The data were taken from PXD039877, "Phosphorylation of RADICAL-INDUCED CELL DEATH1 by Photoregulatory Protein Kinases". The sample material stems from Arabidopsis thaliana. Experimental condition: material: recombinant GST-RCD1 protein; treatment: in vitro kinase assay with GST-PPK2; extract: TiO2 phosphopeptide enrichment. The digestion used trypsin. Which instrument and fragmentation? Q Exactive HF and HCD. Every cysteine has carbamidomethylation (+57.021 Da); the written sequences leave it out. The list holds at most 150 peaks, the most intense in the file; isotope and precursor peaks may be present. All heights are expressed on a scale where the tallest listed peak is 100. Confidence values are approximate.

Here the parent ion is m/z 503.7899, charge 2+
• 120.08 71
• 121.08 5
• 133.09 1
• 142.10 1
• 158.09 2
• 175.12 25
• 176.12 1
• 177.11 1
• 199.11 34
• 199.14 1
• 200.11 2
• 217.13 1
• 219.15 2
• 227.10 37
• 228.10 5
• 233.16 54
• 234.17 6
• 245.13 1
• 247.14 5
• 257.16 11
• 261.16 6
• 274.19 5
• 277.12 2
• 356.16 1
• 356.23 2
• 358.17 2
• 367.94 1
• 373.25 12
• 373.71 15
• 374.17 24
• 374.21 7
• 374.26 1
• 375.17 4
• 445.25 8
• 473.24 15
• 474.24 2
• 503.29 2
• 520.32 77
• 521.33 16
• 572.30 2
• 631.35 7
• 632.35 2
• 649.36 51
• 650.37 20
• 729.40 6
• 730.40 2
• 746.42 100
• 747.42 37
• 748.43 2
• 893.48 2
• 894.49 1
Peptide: IFPEFVVR
Confidence: 99%
Calculated monoisotopic mass: 1005.5648 Da; Intensity explained: 97%; Backbone bonds with an ion: 7 of 7; Observed mass: 1005.565 Da
Fragment matches:
y1	175.12
y2	274.19
y3	373.25
y4	520.32
y5	649.36
y6	746.42
y6 2+	373.71
y7	893.48
b2	261.16
y1-NH3	158.09
y2-NH3	257.16
y3-NH3	356.23
y5-H2O	631.35
y6-NH3	729.40
a2	233.16
internal PE-CO	199.11
internal VV	199.14
internal FP-CO	217.13
internal FV-CO	219.15
internal PE	227.10
internal FP	245.13
internal FV	247.14
internal EF	277.12
internal FPE-H2O	356.16
internal FPE	374.17
internal PEFV	473.24
internal PEFVV	572.30
immonium F	120.08
immonium F 13C	121.08
y1 13C	176.12
internal PE-CO 13C	200.11
internal PE 13C	228.10
a2 13C	234.17
y6 2+ 13C	374.21
internal FPE 13C	375.17
internal PEFV 13C	474.24
y4 13C	521.33
y5 13C	650.37
y6-NH3 13C	730.40
y6 13C	747.42
y6 13C2	748.43
y7 13C	894.49